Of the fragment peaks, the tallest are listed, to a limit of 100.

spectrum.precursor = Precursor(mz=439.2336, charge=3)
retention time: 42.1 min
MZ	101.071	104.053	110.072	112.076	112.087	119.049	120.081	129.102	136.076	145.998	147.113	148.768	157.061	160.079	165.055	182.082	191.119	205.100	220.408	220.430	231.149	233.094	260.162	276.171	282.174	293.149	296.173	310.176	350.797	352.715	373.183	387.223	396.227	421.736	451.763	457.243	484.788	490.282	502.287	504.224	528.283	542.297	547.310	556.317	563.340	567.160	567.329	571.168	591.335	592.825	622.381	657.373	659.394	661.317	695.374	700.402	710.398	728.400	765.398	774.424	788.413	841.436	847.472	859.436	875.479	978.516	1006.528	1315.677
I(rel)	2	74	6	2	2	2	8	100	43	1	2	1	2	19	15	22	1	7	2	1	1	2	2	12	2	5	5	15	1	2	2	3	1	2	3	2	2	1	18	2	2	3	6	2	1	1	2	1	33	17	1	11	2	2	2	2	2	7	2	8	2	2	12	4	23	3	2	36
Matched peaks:
- y1 +Y, 182.082
- y2 +K, 310.176
- y3 +F, 457.243
- y4 +A, 528.283
- y8^2, 484.788
- y9^2 +D, 542.297
- y10^2 +T, 592.825
- b2 +MT, 233.094
- b4 +DR, 504.224
- b7 +VGK, 788.413
- b8 +A, 859.436
- b9 +F, 1006.528
- y2-NH3, 293.149
- b8-H2O, 841.436
- a2, 205.100
- a9, 978.516
- parent, 1315.677
- TDR internal, 373.183
- M immonium, 104.053
- R-NH3 immonium, 112.087
- F immonium, 120.081
- Y immonium, 136.076
Top candidate: MTDRVGKAFKY
Reliability: almost certain
Modified residues: none
Formula: C59H94N16O16S
Monoisotopic mass: 1314.6754 Da
Bonds covered: 8 of 10
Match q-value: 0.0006
From protein: AF4/FMR2 family member 1 (AFF1, P51825)
Location: 981-991
Residues whose order the peaks leave open: V5-K7

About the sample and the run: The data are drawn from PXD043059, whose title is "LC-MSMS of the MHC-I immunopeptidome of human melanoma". Taxon: Homo sapiens. Recorded for this sample: extract: MHC class I immunoprecipitated peptides. The workflow contained no protease digestion step. Data were collected on orbitrap.